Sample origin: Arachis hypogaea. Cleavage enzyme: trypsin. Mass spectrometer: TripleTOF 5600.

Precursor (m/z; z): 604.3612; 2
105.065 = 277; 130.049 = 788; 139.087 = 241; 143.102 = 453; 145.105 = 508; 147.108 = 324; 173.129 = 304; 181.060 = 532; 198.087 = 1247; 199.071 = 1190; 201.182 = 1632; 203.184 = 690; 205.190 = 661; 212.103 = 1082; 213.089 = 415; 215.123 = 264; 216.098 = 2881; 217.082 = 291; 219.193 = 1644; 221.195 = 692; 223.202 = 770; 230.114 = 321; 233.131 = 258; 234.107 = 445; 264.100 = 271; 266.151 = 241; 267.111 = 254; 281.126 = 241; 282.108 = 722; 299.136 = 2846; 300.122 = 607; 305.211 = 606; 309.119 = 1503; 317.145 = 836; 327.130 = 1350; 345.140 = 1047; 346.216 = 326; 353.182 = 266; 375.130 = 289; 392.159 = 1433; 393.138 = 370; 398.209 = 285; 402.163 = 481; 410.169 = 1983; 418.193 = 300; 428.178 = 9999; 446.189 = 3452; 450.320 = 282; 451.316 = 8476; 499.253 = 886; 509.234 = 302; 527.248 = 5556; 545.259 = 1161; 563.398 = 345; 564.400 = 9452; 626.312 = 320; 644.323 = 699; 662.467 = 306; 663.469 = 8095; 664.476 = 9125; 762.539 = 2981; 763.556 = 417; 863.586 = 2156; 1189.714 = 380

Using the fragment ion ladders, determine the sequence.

The precursor appears at m/z 604.3612 with charge 2+; its neutral mass is 1206.708 Da.

y ions, from the C-terminus, starting at water plus a proton (19.018):
y1 451.316: +432.298 = K(+304.21)
y2 564.400: +113.084 = L/I
y3 663.469: +99.069 = V
y4 762.539: +99.070 = V
y5 863.586: +101.047 = T
From the final y ion to the full peptide (MH+): 344.13 = a stretch of undetermined residues

With a proton (1.007) as the starting point, the b ladder from the N-terminus reads:
b1 130.049: +129.042 = possibly E
b2 217.082: +87.033 = S
b3 345.140: +128.058 = Q
b4 446.189: +101.049 = T
b5 545.259: +99.070 = V
b6 644.323: +99.064 = V
Remaining mass between the last b ion and MH+ - H2O: 545.38 = a gap (could be K(+304.21) + L/I, in either order)

So far the sequence reads [gap 129.042]SQTVVLK[iTRAQ8plex], with masses in place of the unread parts. L = Leu or Ile.

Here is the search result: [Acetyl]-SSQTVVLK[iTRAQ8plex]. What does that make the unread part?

- [Acetyl]-S: calculated 129.043, observed 129.042
The peptide's calculated mass is 1206.713 Da.

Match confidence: firm
Ion assignments:
- 130.049: b1
- 198.087: internal SQ-H2O
- 199.071: b2-H2O
- 212.103: internal QT-H2O
- 216.098: internal SQ
- 217.082: b2
- 230.114: internal QT
- 305.211: tag ion
- 317.145: a3
- 327.130: b3-H2O
- 345.140: b3
- 418.193: a4
- 428.178: b4-H2O
- 446.189: b4
- 451.316: y1
- 527.248: b5-H2O
- 545.259: b5
- 564.400: y2
- 626.312: b6-H2O
- 644.323: b6
- 663.469: y3
- 762.539: y4
- 863.586: y5